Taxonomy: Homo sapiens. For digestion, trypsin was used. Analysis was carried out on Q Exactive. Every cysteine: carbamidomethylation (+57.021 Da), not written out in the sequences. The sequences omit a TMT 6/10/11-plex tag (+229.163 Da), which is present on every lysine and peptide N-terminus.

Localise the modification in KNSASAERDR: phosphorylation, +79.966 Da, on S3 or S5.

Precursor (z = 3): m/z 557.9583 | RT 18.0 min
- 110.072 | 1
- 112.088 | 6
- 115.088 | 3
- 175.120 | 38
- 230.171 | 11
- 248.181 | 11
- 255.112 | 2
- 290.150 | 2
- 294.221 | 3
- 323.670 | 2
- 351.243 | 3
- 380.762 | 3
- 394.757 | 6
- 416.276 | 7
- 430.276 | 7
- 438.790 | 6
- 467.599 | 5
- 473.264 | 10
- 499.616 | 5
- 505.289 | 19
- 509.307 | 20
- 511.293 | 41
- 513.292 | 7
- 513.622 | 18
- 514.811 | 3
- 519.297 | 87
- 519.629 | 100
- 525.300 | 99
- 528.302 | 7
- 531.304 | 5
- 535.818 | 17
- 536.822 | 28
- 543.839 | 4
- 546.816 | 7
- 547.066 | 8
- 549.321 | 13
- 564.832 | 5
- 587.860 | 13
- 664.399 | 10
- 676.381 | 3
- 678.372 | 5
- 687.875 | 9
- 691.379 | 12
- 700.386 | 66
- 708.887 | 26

The modification sits at S5, so the peptide is KNSAS(ph)AERDR. Compatible with b3++ at 394.757 and b4++ at 430.276: S5. Not compatible: S3.

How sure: very high, 98%
Peak annotations: 112.088 imm R-NH3 | 175.120 y1 | 230.171 intact tag | 290.150 y2 | 294.221 b1++ | 323.670 y5++ | 351.243 b2++ | 394.757 b3++ | 430.276 b4++ | 525.300 p-H3PO4+++ | 564.832 b7-H3PO4++ | 700.386 b9-H3PO4++